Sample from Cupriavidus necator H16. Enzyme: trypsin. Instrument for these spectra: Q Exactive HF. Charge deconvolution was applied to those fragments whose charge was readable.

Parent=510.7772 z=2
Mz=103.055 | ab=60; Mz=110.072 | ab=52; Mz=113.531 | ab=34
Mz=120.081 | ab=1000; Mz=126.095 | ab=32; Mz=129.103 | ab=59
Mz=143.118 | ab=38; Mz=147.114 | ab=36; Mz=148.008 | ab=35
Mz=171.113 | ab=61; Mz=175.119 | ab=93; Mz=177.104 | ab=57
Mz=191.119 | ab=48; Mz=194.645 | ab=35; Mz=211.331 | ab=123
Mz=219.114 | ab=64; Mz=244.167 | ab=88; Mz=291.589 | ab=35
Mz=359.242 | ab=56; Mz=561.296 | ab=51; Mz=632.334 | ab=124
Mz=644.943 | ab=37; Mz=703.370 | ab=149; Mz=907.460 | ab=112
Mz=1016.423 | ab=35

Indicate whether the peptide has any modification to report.
No, none.

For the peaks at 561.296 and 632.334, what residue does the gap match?
Subtraction gives 71.038, which matches the residue mass of alanine (A) (71.037).

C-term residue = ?
Arginine (R).

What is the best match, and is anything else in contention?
{"LGFAASDLAR": "confident"}

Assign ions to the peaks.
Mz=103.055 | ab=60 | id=unassigned; Mz=110.072 | ab=52 | id=unassigned; Mz=113.531 | ab=34 | id=unassigned
Mz=120.081 | ab=1000 | id=F immonium; Mz=126.095 | ab=32 | id=unassigned; Mz=129.103 | ab=59 | id=unassigned
Mz=143.118 | ab=38 | id=a2; Mz=147.114 | ab=36 | id=unassigned; Mz=148.008 | ab=35 | id=unassigned
Mz=171.113 | ab=61 | id=b2; Mz=175.119 | ab=93 | id=y1; Mz=177.104 | ab=57 | id=unassigned
Mz=191.119 | ab=48 | id=FA-CO internal; Mz=194.645 | ab=35 | id=unassigned; Mz=211.331 | ab=123 | id=unassigned
Mz=219.114 | ab=64 | id=FA internal; Mz=244.167 | ab=88 | id=unassigned; Mz=291.589 | ab=35 | id=unassigned
Mz=359.242 | ab=56 | id=y3; Mz=561.296 | ab=51 | id=y5; Mz=632.334 | ab=124 | id=y6
Mz=644.943 | ab=37 | id=unassigned; Mz=703.370 | ab=149 | id=y7; Mz=907.460 | ab=112 | id=y9
Mz=1016.423 | ab=35 | id=unassigned

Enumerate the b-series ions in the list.
b2.

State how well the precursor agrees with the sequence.
The error is -0.1 ppm relative to the theoretical m/z of 510.7773.

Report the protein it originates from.
Siderophore biosynthesis protein (PHG124, Q7WXK0), residues 193 to 202.